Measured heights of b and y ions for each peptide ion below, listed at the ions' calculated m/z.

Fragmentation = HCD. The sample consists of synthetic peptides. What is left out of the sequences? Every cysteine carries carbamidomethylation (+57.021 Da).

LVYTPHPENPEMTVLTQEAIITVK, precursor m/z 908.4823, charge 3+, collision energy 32
<pre>
'147.113': 36 "y1+"
'213.160': 80 "b2+"
'246.181': 17 "y2+"
'347.229': 65 "y3+"
'376.223': 11 "b3+"
'460.313': 61 "y4+"
'469.243': 4 "b8++"
'477.271': 12 "b4+"
'526.264': 15 "b9++"
'573.397': 26 "y5+"
'639.312': 27 "b11++"
'644.434': 27 "y6+"
'704.832': 4 "b12++"
'711.382': 21 "b6+"
'755.356': 7 "b13++"
'773.477': 39 "y7+"
'901.535': 39 "y8+"
'937.478': 9 "b8+"
'1002.583': 100 "y9+"
'1051.521': 47 "b9+"
'1075.562': 5 "y19++"
'1115.667': 81 "y10+"
'1214.735': 23 "y11+"
'1277.616': 32 "b11+"
'1315.783': 14 "y12+"
'1408.657': 11 "b12+"
'1446.824': 6 "y13+"
'1509.704': 13 "b13+"
'1608.773': 11 "b14+"
</pre>

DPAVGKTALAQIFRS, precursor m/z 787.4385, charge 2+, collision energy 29
<pre>
'106.050': 2 "y1+"
'213.087': 6 "b2+"
'262.151': 2 "y2+"
'284.124': 35 "b3+"
'383.193': 12 "b4+"
'409.219': 3 "y3+"
'440.214': 6 "b5+"
'522.303': 3 "y4+"
'567.835': 3 "y10++"
'568.309': 3 "b6+"
'596.346': 7 "y11++"
'645.880': 10 "y12++"
'650.362': 5 "y5+"
'669.357': 3 "b7+"
'681.399': 6 "y13++"
'721.399': 13 "y6+"
'729.925': 100 "y14++"
'734.917': 3 "b14++"
'740.394': 2 "b8+"
'834.483': 8 "y7+"
'853.478': 3 "b9+"
'905.520': 11 "y8+"
'1006.568': 24 "y9+"
'1134.663': 6 "y10+"
'1191.684': 26 "y11+"
'1290.753': 6 "y12+"
'1361.790': 2 "y13+"
</pre>

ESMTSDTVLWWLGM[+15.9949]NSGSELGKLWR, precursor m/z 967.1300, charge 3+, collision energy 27
<pre>
'175.119': 19 "y1+"
'217.082': 25 "b2+"
'348.122': 7 "b3+"
'361.198': 11 "y2+"
'449.170': 11 "b4+"
'474.282': 11 "y3+"
'623.831': 9 "y11++"
'659.399': 15 "y5+"
'725.859': 44 "y13++"
'772.483': 8 "y6+"
'782.401': 40 "y14++"
'875.441': 91 "y15++"
'968.480': 100 "y16++"
'1025.022': 70 "y17++"
'1074.557': 25 "y18++"
'1125.080': 20 "y19++"
'1132.611': 9 "y10+"
'1182.594': 30 "y20++"
'1226.110': 56 "y21++"
'1276.634': 53 "y22++"
'1450.711': 18 "y13+"
'1563.795': 11 "y14+"
</pre>

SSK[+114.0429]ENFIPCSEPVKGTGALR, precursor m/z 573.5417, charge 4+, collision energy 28
<pre>
'404.185': 2 "b6++"
'449.777': 2 "y9++"
'457.906': 18 "y13+++"
'557.814': 2 "y11++"
'574.331': 7 "y6+"
'637.830': 6 "y12++"
'660.295': 2 "b5+"
'686.356': 100 "y13++"
'702.426': 1 "y7+"
'742.898': 2 "y14++"
'807.363': 20 "b6+"
'898.547': 6 "y9+"
'920.447': 2 "b7+"
'1114.621': 2 "y11+"
</pre>

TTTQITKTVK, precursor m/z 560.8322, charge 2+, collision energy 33
<pre>
'147.113': 83 "y1+"
'203.103': 73 "b2+"
'246.181': 18 "y2+"
'347.229': 32 "y3+"
'409.261': 12 "y7++"
'432.209': 18 "b4+"
'459.785': 65 "y8++"
'475.324': 16 "y4+"
'510.308': 22 "y9++"
'576.372': 76 "y5+"
'689.456': 94 "y6+"
'817.514': 51 "y7+"
'875.483': 12 "b8+"
'918.562': 100 "y8+"
</pre>

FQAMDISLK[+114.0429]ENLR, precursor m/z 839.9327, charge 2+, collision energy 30
<pre>
'175.119': 19 "y1+"
'276.134': 97 "b2+"
'288.203': 6 "y2+"
'347.171': 62 "b3+"
'402.246': 9 "y3+"
'531.289': 29 "y4+"
'593.239': 21 "b5+"
'666.851': 7 "y10++"
'702.369': 9 "y11++"
'706.323': 8 "b6+"
'773.426': 39 "y5+"
'886.510': 28 "y6+"
'973.543': 100 "y7+"
'1086.627': 41 "y8+"
'1201.654': 59 "y9+"
'1332.694': 44 "y10+"
'1403.731': 63 "y11+"
</pre>

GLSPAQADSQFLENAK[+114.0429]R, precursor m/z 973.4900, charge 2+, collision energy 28
<pre>
'171.113': 3 "b2+"
'175.119': 8 "y1+"
'258.145': 3 "b3+"
'417.257': 5 "y2+"
'426.235': 3 "b5+"
'488.294': 6 "y3+"
'554.293': 5 "b6+"
'602.337': 16 "y4+"
'625.330': 4 "b7+"
'731.379': 16 "y5+"
'740.357': 2 "b8+"
'760.876': 7 "y12++"
'796.395': 3 "y13++"
'827.389': 4 "b9+"
'844.464': 16 "y6+"
'844.921': 100 "y14++"
'888.437': 33 "y15++"
'955.448': 4 "b10+"
'991.532': 21 "y7+"
'1102.516': 3 "b11+"
'1119.591': 9 "y8+"
'1206.623': 22 "y9+"
'1215.600': 2 "b12+"
'1321.650': 28 "y10+"
'1392.687': 29 "y11+"
'1520.745': 8 "y12+"
'1591.782': 4 "y13+"
'1688.835': 5 "y14+"
</pre>

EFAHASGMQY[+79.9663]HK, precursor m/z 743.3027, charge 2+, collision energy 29
<pre>
'147.113': 6 "y1+"
'277.118': 6 "b2+"
'284.172': 11 "y2+"
'485.214': 33 "b4+"
'527.201': 7 "y3+"
'556.251': 25 "b5+"
'569.729': 100 "y9++"
'605.247': 54 "y10++"
'643.283': 7 "b6+"
'670.250': 38 "b11++"
'678.781': 25 "y11++"
'831.345': 7 "b8+"
'843.322': 36 "y6+"
'930.354': 80 "y7+"
'1001.391': 92 "y8+"
'1138.450': 10 "y9+"
'1202.434': 9 "b10+"
</pre>

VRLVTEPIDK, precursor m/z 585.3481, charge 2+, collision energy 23
<pre>
'147.113': 56 "y1+"
'256.177': 10 "b2+"
'262.140': 86 "y2+"
'375.224': 3 "y3+"
'398.240': 14 "b7++"
'468.329': 7 "b4+"
'472.277': 100 "y4+"
'512.295': 6 "b9++"
'535.814': 3 "y9++"
'569.377': 6 "b5+"
'601.319': 5 "y5+"
'698.420': 89 "b6+"
'702.367': 7 "y6+"
'908.556': 45 "b8+"
'914.519': 11 "y8+"
'1023.583': 44 "b9+"
</pre>